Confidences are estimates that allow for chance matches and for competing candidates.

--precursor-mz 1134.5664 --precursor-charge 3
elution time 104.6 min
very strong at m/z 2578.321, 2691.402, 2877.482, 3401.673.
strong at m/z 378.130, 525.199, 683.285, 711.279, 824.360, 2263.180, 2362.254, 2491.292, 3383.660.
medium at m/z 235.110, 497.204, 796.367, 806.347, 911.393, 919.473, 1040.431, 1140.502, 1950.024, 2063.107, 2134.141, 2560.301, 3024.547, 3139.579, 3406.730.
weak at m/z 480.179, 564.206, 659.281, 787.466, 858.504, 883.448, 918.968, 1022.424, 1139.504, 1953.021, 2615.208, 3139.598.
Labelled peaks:
787.466 y7
858.504 y8
883.448 y16(2+)
918.968 y17(2+)
1950.024 y18
2063.107 y19
2134.141 y20
2263.180 y21
2362.254 y22
2491.292 y23
2578.321 y24
2691.402 y25
2877.482 y26
3024.547 y27
3139.579 y28
378.130 b3
525.199 b4
711.279 b5
824.360 b6
911.393 b7
1040.431 b8
1139.504 b9
2615.208 b23
2560.301 y24-H2O
806.347 b6-H2O
1022.424 b8-H2O
235.110 a2
497.204 a4
683.285 a5
796.367 a6
3401.673 parent
919.473 y17(2+)+i
1140.502 b9+i
Candidates, best first: {"DFDFWLSEVEALLASEDYGKDLASVNNLLK": "99%"}
Mods: none; Calculated monoisotopic mass: 3400.6715 Da; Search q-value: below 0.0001; Source protein: Spectrin alpha chain, non-erythrocytic 1 (SPTAN1, Q13813); Organism: Homo sapiens; Measured neutral mass: 3400.677 Da; Order taken from the database: D1-F2, S15-L22, S24-K30

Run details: The biological source of the sample is Homo sapiens. The digestion used trypsin. The experiment used timsTOF Pro as its mass spectrometer.